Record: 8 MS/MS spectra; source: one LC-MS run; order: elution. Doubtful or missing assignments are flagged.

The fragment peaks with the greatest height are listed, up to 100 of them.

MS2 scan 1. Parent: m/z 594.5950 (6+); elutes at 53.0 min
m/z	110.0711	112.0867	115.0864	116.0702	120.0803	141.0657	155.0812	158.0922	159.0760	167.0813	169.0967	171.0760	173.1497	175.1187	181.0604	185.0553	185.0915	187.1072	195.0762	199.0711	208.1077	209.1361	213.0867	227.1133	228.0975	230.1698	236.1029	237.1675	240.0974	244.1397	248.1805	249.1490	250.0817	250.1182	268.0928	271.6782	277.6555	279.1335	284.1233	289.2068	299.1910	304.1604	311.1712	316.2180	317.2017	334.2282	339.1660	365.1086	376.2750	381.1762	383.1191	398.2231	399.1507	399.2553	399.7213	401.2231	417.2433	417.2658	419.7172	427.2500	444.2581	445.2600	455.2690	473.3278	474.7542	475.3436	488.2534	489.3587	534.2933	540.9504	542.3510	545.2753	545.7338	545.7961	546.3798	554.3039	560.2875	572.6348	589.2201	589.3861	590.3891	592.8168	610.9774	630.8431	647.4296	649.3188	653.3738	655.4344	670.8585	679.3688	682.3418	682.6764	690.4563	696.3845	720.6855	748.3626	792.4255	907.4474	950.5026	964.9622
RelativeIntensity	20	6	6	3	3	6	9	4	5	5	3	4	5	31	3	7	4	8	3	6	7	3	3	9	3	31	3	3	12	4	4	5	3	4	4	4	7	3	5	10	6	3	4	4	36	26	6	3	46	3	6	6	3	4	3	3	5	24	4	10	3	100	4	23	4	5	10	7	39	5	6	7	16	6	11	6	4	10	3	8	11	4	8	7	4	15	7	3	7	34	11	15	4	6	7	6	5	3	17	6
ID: (tmt)-SQPPGEDS(ph)DT(ph)DVDDDSRPPGRPAEVHLER
Estimated probability: 0.55
Other possibilities: (tmt)-SQPPGEDS(ph)DTDVDDDS(ph)RPPGRPAEVHLER - 0.30; (tmt)-SQPPGEDSDT(ph)DVDDDS(ph)RPPGRPAEVHLER - 0.10
Localization is not certain.
Fragment assignments (top candidate): 110.0711 = immonium H | 112.0867 = immonium R-17 | 155.0812 = int(PG) | 158.0922 = y(1)-17 | 169.0967 = int(PA) | 175.1187 = y(1) | 230.1698 = whole tag | 244.1397 = int(SR) | 277.6555 = y(4)^2 | 284.1233 = int(PGE) | 289.2068 = a(1) | 304.1604 = y(2) | 317.2017 = b(1) | 381.1762 = int(PPGE) | 399.1507 = int(PGED) | 417.2433 = y(3) | 417.2658 = a(2) | 427.2500 = b(2)-18 | 445.2600 = b(2) | 534.2933 = y(14)^3 | 554.3039 = y(4) | 572.6348 = y(15)^3 | 610.9774 = y(16)^3 | 630.8431 = y(11)^2 | 649.3188 = y(17)^3 | 653.3738 = y(5) | 670.8585 = y(12)-17^2 | 679.3688 = y(12)^2 | 682.3418 = y(18)^3 | 682.6764 = y(18)^3 iso1 | 696.3845 = b(5) | 720.6855 = y(19)^3 | 792.4255 = y(14)-17^2 | 907.4474 = y(16)-17^2 | 950.5026 = y(8) | 964.9622 = y(17)-17^2

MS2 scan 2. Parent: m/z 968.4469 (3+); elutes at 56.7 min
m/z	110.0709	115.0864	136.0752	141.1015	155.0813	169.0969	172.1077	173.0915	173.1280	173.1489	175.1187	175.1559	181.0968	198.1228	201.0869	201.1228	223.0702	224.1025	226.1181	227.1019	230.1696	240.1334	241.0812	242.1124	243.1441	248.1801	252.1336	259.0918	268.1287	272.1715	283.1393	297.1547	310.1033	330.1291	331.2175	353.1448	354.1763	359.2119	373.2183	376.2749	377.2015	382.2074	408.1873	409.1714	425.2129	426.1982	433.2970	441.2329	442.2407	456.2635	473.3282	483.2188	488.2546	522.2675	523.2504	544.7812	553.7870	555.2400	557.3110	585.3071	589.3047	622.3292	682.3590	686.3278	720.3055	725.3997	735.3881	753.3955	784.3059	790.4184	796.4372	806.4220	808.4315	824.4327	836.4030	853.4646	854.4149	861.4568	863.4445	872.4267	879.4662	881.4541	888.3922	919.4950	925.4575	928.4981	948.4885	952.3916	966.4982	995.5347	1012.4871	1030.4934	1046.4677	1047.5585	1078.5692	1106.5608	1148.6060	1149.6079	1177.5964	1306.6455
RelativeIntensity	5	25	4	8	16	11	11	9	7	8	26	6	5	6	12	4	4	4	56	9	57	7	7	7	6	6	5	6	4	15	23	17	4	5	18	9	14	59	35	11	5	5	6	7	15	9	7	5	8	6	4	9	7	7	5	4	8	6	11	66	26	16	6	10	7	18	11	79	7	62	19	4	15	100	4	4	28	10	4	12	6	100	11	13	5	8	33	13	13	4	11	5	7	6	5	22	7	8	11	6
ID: (tmt)-EPEPAAGPQAEESATVSAPAPM(ox)S(ph)PTR
Estimated probability: 0.99
Fragment assignments: 141.1015 = int(PA-28) | 155.0813 = int(GP) | 169.0969 = int(PA) | 173.0915 = int(AT) | 173.1280 = int(TV-28) | 175.1187 = y(1) | 198.1228 = int(PQ-28) | 201.0869 = int(AE) | 201.1228 = int(TV) | 226.1181 = int(PQ) | 227.1019 = int(PE) | 230.1696 = whole tag | 240.1334 = int(PAA) | 241.0812 = int(EE-18) | 259.0918 = int(EE) | 283.1393 = int(GPQ) | 297.1547 = int(PQA) | 330.1291 = int(AEE) | 331.2175 = a(1) | 354.1763 = int(AGPQ) | 359.2119 = b(1) | 373.2183 = y(3) | 426.1982 = int(PQAE) | 442.2407 = y(4)-98 | 456.2635 = b(2) | 522.2675 = int(PAAGPQ) | 523.2504 = int(PEPAAG) | 555.2400 = int(PQAEE) | 557.3110 = a(3) | 585.3071 = b(3) | 682.3590 = b(4) | 686.3278 = y(6)-98 | 720.3055 = y(6)-64 | 725.3997 = a(5) | 735.3881 = b(5)-18 | 753.3955 = b(5) | 784.3059 = y(6) | 796.4372 = a(6) | 806.4220 = b(6)-18 | 824.4327 = b(6) | 853.4646 = a(7) | 854.4149 = y(8)-98 | 863.4445 = b(7)-18 | 881.4541 = b(7) | 888.3922 = y(8)-64 | 925.4575 = y(9)-98 | 952.3916 = y(8) | 1012.4871 = y(10)-98 | 1046.4677 = y(10)-64 | 1078.5692 = a(9) | 1106.5608 = b(9) | 1149.6079 = a(10) | 1177.5964 = b(10) | 1306.6455 = b(11)

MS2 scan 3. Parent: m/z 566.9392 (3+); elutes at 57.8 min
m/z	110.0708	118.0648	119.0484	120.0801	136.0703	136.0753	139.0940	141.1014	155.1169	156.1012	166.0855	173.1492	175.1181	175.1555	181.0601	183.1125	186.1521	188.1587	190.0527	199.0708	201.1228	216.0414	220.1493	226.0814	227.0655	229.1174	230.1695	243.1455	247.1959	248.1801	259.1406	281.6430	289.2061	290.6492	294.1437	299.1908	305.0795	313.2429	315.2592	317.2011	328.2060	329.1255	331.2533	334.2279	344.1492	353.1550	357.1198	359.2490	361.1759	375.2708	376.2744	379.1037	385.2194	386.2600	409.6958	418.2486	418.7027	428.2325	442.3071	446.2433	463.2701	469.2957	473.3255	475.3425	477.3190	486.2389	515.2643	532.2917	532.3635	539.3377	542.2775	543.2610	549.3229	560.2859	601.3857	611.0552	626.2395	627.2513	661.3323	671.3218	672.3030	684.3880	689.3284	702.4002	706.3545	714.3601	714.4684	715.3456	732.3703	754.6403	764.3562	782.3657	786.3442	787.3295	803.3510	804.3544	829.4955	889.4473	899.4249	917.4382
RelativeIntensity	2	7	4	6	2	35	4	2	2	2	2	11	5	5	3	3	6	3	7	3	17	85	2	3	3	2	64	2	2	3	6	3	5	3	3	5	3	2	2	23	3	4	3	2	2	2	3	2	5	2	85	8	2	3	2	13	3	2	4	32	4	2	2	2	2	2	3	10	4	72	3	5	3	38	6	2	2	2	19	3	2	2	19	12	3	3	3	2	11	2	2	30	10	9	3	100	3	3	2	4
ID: (tmt)-SENEDIY(ph)YK(tmt)
Estimated probability: 0.99
Fragment assignments: 136.0753 = immonium Y | 201.1228 = int(DI-28) | 216.0414 = immonium Y(ph) | 229.1174 = int(DI) | 230.1695 = whole tag | 289.2061 = a(1) | 317.2011 = b(1) | 329.1255 = int(IY(ph)-28) | 357.1198 = int(IY(ph)) | 359.2490 = y(1)-17 | 376.2744 = y(1) | 418.2486 = a(2) | 428.2325 = b(2)-18 | 446.2433 = b(2) | 532.2917 = a(3) | 539.3377 = y(2) | 542.2775 = b(3)-18 | 543.2610 = b(3)-17 | 560.2859 = b(3) | 661.3323 = a(4) | 671.3218 = b(4)-18 | 672.3030 = b(4)-17 | 689.3284 = b(4) | 764.3562 = y(3)-18 | 782.3657 = y(3) | 786.3442 = b(5)-18 | 787.3295 = b(5)-17 | 804.3544 = b(5) | 889.4473 = a(6) | 899.4249 = b(6)-18 | 917.4382 = b(6)

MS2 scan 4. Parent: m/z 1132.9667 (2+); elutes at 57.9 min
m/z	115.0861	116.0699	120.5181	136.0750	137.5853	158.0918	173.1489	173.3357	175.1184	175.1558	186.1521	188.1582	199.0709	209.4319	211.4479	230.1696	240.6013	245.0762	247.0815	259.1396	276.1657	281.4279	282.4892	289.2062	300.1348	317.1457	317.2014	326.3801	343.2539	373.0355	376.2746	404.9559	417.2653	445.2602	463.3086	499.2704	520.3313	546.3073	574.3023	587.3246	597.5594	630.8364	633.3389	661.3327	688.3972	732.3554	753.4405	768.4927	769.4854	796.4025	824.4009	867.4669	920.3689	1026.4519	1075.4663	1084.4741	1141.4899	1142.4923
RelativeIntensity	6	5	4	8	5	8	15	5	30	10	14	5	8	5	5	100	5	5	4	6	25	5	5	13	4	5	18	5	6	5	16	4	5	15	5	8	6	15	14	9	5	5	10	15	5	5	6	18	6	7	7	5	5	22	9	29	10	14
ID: (tmt)-SQESYSDMSS(ph)QSFSETR
Estimated probability: 0.30
Other possibilities: (tmt)-SQESYSDMS(ph)SQSFSETR - 0.30; (tmt)-SQESYSDMSSQS(ph)FSETR - 0.20; (tmt)-SQESYSDMSSQSFS(ph)ETR - 0.15
Localization is not certain.
Fragment assignments (top candidate): 136.0750 = immonium Y | 158.0918 = y(1)-17 | 175.1184 = y(1) | 230.1696 = whole tag | 259.1396 = y(2)-17 | 276.1657 = y(2) | 289.2062 = a(1) | 317.2014 = b(1) | 417.2653 = a(2) | 445.2602 = b(2) | 546.3073 = a(3) | 574.3023 = b(3) | 633.3389 = a(4) | 661.3327 = b(4) | 796.4025 = a(5) | 824.4009 = b(5) | 1026.4519 = b(7) | 1141.4899 = y(10)-98

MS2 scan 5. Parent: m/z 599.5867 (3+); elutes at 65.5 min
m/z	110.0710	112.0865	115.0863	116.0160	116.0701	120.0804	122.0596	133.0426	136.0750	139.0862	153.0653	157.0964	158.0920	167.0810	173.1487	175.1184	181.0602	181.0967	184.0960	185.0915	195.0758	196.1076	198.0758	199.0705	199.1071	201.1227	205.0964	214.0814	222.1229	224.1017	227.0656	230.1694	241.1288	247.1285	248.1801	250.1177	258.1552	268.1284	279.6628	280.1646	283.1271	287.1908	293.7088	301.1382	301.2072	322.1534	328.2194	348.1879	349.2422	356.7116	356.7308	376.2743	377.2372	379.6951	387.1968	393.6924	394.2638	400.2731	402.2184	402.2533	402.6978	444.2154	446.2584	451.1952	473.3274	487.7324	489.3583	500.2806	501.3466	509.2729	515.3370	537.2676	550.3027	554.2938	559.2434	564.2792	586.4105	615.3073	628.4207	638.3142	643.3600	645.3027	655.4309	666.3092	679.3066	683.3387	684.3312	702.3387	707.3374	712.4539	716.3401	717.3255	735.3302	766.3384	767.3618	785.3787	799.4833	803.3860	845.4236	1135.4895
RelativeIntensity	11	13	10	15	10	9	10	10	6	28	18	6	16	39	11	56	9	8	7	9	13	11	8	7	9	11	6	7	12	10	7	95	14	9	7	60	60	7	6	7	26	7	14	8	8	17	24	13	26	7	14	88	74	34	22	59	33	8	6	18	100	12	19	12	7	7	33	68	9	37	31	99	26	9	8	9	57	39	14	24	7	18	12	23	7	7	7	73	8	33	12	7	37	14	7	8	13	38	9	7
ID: (tmt)-FC(cam)ES(ph)PTSDLEM(ox)R
Estimated probability: 0.95
Fragment assignments: 112.0865 = immonium R-17 | 120.0804 = immonium F | 133.0426 = immonium C(cam) | 153.0653 = y(2)-17^2 | 158.0920 = y(1)-17 | 175.1184 = y(1) | 230.1694 = whole tag | 258.1552 = y(2)-64 | 322.1534 = y(2) | 349.2422 = a(1) | 377.2372 = b(1) | 387.1968 = y(3)-64 | 451.1952 = y(3) | 500.2806 = y(4)-64 | 509.2729 = a(2) | 537.2676 = b(2) | 564.2792 = y(4) | 615.3073 = y(5)-64 | 638.3142 = a(3) | 666.3092 = b(3) | 679.3066 = y(5) | 702.3387 = y(6)-64 | 735.3302 = b(4)-98 | 766.3384 = y(6) | 803.3860 = y(7)-64 | 1135.4895 = b(8)-98

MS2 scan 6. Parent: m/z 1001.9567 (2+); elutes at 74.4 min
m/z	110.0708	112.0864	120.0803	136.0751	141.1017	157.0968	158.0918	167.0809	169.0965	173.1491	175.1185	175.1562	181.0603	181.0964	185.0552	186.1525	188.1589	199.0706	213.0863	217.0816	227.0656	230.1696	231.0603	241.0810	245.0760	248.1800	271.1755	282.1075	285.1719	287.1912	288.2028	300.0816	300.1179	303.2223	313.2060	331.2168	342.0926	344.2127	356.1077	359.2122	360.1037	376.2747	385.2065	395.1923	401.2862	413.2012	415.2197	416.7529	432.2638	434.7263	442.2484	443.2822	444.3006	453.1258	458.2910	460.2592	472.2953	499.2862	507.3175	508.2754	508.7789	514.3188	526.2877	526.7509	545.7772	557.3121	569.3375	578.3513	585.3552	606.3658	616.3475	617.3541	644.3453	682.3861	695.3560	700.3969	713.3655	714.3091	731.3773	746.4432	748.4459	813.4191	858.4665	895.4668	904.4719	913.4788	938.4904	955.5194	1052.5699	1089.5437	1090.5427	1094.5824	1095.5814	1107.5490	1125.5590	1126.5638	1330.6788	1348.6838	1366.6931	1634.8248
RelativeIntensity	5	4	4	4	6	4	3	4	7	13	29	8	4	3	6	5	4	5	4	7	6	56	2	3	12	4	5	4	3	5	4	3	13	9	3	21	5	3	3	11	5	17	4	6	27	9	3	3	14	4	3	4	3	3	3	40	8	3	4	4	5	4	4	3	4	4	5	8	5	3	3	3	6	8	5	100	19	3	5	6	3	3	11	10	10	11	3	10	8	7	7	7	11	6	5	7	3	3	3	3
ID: (tmt)-TEPSS(ph)PLS(ph)DPSDIIR
Estimated probability: 0.90
Other possibilities: (tmt)-TEPSS(ph)PLSDPS(ph)DIIR - 0.05
Localization is not certain.
Fragment assignments (top candidate): 112.0864 = immonium R-17 | 158.0918 = y(1)-17 | 175.1185 = y(1) | 230.1696 = whole tag | 271.1755 = y(2)-17 | 282.1075 = int(DPS-18) | 288.2028 = y(2) | 300.1179 = int(DPS) | 303.2223 = a(1) | 331.2168 = b(1) | 401.2862 = y(3) | 413.2012 = int(PSDI) | 432.2638 = a(2) | 442.2484 = b(2)-18 | 460.2592 = b(2) | 499.2862 = y(4)-17 | 526.2877 = int(PSDII) | 557.3121 = b(3) | 616.3475 = a(4) | 644.3453 = b(4) | 682.3861 = y(6)-18 | 700.3969 = y(6) | 713.3655 = b(5)-98 | 1094.5824 = y(10)-98

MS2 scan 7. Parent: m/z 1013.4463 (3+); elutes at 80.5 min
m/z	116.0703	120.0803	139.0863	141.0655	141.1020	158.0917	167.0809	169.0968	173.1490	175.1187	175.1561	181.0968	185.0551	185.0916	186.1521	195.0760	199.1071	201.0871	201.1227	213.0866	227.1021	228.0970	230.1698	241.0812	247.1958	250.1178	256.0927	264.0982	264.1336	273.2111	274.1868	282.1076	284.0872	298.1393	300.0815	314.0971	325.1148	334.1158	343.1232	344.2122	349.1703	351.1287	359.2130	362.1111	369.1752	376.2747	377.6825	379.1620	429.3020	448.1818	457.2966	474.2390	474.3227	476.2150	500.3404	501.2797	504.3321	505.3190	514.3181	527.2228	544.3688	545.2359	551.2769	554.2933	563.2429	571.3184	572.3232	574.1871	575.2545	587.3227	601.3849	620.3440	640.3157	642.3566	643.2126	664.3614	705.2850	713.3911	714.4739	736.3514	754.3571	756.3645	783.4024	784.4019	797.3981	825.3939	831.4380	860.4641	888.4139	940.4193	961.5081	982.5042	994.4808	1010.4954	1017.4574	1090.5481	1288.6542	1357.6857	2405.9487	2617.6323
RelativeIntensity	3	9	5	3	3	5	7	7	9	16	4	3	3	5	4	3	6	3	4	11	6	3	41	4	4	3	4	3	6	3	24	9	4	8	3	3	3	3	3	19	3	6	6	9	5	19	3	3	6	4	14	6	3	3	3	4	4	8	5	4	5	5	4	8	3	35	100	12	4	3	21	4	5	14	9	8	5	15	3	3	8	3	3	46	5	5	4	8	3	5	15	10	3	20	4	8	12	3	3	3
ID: (tmt)-NLDPDPEPPS(ph)PDS(ph)PTETFAAPAEVR
Estimated probability: 0.98
Fragment assignments: 120.0803 = immonium F | 141.1020 = int(AP-28) | 158.0917 = y(1)-17 | 169.0968 = int(AP) | 175.1187 = y(1) | 181.0968 = int(PT-18) | 185.0916 = int(DP-28) | 199.1071 = int(PT) | 201.0871 = int(AE) | 213.0866 = int(DP) | 227.1021 = int(PE) | 230.1698 = whole tag | 274.1868 = y(2) | 298.1393 = int(PAE) | 344.2122 = b(1) | 362.1111 = int(PPS(ph)) | 369.1752 = int(APAE) | 429.3020 = a(2) | 457.2966 = b(2) | 554.2933 = y(5)-17 | 571.3184 = y(5) | 572.3232 = b(3) | 574.1871 = int(PPS(ph)PD) | 642.3566 = y(6) | 713.3911 = y(7) | 784.4019 = b(5) | 860.4641 = y(8) | 961.5081 = y(9) | 982.5042 = a(7) | 1010.4954 = b(7) | 1090.5481 = y(10) | 1288.6542 = y(12)

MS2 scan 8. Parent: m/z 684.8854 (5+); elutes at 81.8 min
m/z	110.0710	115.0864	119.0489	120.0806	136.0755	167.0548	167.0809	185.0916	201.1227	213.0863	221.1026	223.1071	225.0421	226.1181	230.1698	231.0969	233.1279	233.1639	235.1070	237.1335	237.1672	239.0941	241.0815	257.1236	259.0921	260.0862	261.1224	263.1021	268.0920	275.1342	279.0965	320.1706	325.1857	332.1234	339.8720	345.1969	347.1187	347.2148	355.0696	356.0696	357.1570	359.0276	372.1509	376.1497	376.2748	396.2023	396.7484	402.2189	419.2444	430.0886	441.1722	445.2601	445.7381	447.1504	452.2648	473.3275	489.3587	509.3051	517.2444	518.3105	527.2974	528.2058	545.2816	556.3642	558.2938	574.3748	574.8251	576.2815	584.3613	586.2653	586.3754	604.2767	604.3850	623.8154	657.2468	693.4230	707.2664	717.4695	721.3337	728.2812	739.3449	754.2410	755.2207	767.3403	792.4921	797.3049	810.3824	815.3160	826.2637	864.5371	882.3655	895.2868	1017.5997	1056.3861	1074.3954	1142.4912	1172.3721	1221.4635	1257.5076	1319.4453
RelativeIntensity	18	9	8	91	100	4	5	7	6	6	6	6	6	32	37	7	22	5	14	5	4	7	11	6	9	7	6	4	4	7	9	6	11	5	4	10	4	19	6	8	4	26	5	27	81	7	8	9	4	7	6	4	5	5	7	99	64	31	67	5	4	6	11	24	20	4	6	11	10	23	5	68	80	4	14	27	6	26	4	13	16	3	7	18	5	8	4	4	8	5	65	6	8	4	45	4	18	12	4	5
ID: (tmt)-DGDSYDPYDFSDT(ph)EEEMPQVHT(ph)PK(tmt)
Estimated probability: 0.45
Other possibilities: (tmt)-DGDSYDPYDFS(ph)DTEEEMPQVHT(ph)PK(tmt) - 0.45
Localization is not certain.
Fragment assignments (top candidate): 110.0710 = immonium H | 120.0806 = immonium F | 136.0755 = immonium Y | 185.0916 = int(DP-28) | 213.0863 = int(DP) | 226.1181 = int(PQ) | 230.1698 = whole tag | 231.0969 = int(EE-28) | 233.1279 = int(PY-28) | 235.1070 = int(FS) | 237.1335 = int(VH) | 237.1672 = y(2)^2 | 241.0815 = int(EE-18) | 259.0921 = int(EE) | 260.0862 = int(GDS) | 261.1224 = int(PY) | 263.1021 = int(DF) | 279.0965 = int(YD) | 325.1857 = int(PQV) | 345.1969 = b(1) | 347.2148 = y(4)-98^2 | 357.1570 = int(MPQ) | 376.1497 = int(YDP) | 376.2748 = y(1) | 396.2023 = y(4)^2 | 396.7484 = y(5)-98^2 | 402.2189 = b(2) | 445.7381 = y(5)^2 | 473.3275 = y(2) | 509.3051 = y(7)-98^2 | 517.2444 = b(3) | 556.3642 = y(3)-98 | 558.2938 = y(7)^2 | 574.8251 = y(8)-98^2 | 576.2815 = a(4) | 586.2653 = b(4)-18 | 604.2767 = b(4) | 623.8154 = y(8)^2 | 693.4230 = y(4)-98 | 739.3449 = a(5) | 767.3403 = b(5) | 792.4921 = y(5)-98 | 882.3655 = b(6) | 1017.5997 = y(7)-98 | 1142.4912 = b(8) | 1257.5076 = b(9)

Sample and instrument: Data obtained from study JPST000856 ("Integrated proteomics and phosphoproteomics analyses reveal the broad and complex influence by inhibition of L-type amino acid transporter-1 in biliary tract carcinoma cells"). Sample organism: Homo sapiens. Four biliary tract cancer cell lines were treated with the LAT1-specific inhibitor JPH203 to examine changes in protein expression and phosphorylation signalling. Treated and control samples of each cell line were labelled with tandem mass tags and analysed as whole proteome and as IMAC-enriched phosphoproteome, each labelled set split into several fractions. Conditions of this sample: strain: KKU-055; material: biliary tract cancer cells; extract: IMAC phosphopeptide enrichment. Enzyme used for proteolysis: trypsin. The data come from Q Exactive.